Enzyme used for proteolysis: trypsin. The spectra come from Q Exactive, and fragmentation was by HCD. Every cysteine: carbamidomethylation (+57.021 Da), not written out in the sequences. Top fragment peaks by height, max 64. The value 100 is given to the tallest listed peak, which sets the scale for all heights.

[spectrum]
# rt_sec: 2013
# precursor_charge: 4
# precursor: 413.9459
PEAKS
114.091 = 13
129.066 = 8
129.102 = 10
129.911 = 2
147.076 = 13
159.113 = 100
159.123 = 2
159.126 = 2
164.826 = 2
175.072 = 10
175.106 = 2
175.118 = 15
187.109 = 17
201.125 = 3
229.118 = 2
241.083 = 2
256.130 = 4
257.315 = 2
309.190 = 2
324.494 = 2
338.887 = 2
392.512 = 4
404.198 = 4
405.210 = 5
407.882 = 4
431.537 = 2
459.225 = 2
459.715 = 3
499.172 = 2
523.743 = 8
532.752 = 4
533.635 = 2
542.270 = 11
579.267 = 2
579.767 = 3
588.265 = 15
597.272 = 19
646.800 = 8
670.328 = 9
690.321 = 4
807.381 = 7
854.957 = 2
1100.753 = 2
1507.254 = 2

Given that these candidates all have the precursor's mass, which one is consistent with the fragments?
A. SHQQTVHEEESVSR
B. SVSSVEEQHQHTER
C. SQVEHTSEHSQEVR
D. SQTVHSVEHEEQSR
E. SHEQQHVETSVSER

Option B.

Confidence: near certain, 99%
Identified fragments: 175.118 = y1, 405.210 = y3, 542.270 = y4, 670.328 = y5, 807.381 = y6, 404.198 = y6(2+), 532.752 = y8(2+), 597.272 = y9(2+), 646.800 = y10(2+), 431.537 = y10(3+), 690.321 = y11(2+), 187.109 = b2, 459.225 = y7-H2O(2+), 459.715 = y7-NH3(2+), 523.743 = y8-H2O(2+), 588.265 = y9-H2O(2+), 256.130 = b3-H2O, 159.113 = a2, 147.076 = SS-CO internal, 175.072 = SS internal, 201.125 = VE-CO internal, 229.118 = VE internal